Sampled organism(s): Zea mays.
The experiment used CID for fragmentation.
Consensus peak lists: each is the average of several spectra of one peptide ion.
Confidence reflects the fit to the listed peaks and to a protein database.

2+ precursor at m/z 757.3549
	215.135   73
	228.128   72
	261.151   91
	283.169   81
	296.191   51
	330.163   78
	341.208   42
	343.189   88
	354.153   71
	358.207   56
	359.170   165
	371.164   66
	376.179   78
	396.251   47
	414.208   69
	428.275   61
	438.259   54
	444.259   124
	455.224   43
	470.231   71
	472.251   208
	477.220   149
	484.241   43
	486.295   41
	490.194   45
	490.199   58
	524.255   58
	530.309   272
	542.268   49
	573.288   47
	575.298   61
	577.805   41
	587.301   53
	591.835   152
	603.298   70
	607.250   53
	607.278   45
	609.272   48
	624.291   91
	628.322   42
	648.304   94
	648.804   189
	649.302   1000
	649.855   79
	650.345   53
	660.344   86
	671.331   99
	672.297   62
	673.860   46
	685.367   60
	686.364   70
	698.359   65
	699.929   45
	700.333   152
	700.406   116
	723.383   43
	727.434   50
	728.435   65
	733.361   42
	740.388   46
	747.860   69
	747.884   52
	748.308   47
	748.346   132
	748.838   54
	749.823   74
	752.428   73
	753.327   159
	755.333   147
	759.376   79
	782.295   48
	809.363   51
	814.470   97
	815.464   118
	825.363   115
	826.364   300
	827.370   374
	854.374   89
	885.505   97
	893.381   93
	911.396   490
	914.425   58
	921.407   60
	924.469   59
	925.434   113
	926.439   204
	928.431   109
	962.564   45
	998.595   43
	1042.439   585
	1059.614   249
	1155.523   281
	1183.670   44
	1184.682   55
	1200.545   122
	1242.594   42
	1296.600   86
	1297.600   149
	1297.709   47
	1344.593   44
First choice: GLGMIMGTEFTN[+0.9840]NK
Confidence: 0.75
Alternatives: GLGMIMGTEFTNN[+0.9840]K - 0.25
Localization is not certain.
Identified fragments (best match): 261.151 = y(2)+, 376.179 = y(3)+, 477.220 = y(4)+, 624.291 = y(5)+, 753.327 = y(6)+, 854.374 = y(7)+, 911.396 = y(8)+, 1042.439 = y(9)+, 1155.523 = y(10)+, 672.297 = y(12)++, 228.128 = b(3)+, 359.170 = b(4)+, 472.251 = b(5)+, 603.298 = b(6)+, 607.278 = y(5)-NH3+, 893.381 = y(8)-H2O+, 444.259 = a(5)+, 575.298 = a(6)+, 748.346 = p-H2O++, 748.838 = p-NH3++